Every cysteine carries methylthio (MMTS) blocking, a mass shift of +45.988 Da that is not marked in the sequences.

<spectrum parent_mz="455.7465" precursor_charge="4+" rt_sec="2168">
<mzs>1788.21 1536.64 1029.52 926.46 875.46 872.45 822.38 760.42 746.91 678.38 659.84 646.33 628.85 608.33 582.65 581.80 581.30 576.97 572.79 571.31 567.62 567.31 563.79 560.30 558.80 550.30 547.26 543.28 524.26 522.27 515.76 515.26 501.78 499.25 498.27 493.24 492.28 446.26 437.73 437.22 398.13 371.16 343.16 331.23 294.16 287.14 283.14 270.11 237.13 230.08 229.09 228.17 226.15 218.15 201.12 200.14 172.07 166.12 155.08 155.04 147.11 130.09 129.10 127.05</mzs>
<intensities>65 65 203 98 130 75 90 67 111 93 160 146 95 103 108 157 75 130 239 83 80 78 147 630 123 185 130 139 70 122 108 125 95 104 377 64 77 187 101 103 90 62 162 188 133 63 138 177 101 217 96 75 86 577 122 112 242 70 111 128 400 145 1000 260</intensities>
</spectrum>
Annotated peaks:
| m/z | ion |
|---|---|
| 129.10 | y1-H2O+ |
| 130.09 | y1-NH3+ |
| 147.11 | y1+ |
| 155.04 | b2-NH3+ |
| 155.08 | internal PG |
| 166.12 | y3++ |
| 172.07 | b2+ |
| 200.14 | y2-H2O+ |
| 201.12 | y2-NH3+ |
| 218.15 | y2+ |
| 226.15 | internal KP |
| 228.17 | internal VK |
| 229.09 | b3+ |
| 230.08 | internal ND |
| 237.13 | internal VH |
| 270.11 | internal PGD |
| 294.16 | internal GVH |
| 331.23 | y3+ |
| 343.16 | internal NDI |
| 371.16 | internal PGDT |
| 446.26 | y4+ |
| 498.27 | y14+++ |
| 515.26 | y10++ |
| 522.27 | b11-NH3++ |
| 543.28 | y5-NH3+ |
| 547.26 | b6-NH3+ |
| 550.30 | y16+++ |
| 560.30 | y5+ |
| 572.79 | b12-NH3++ |
| 581.30 | b12++ |
| 628.85 | y12++ |
| 646.33 | b7-NH3+ |
| 678.38 | y13++ |
| 746.91 | y14++ |
| 760.42 | y7+ |
| 875.46 | y8+ |
| 1029.52 | y10+ |
ID: GNGVHVVKPGDTVNDIAK, probability 0.99
Modified residues: none
Chemical formula: C78H130N24O26
Mass error: -1.1 ppm
Explained intensity: 72%
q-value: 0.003
Protein: Immunoglobulin G-binding protein A (spa, P38507)
Protein positions: 411-428
Organism: Staphylococcus aureus
Observed mass: 1818.957 Da

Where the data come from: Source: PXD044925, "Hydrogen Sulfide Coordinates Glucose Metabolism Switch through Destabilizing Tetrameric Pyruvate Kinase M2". The biological material was derived from Homo sapiens. Sample conditions: strain: MDA-MB-231; material: cell lysate; treatment: sodium hydrosulfide (NaHS); dose: 100 nM for 30 min; extract: anti-PKM2 immunoprecipitation. Digestion enzyme: trypsin. Spectra were acquired by HCD fragmentation.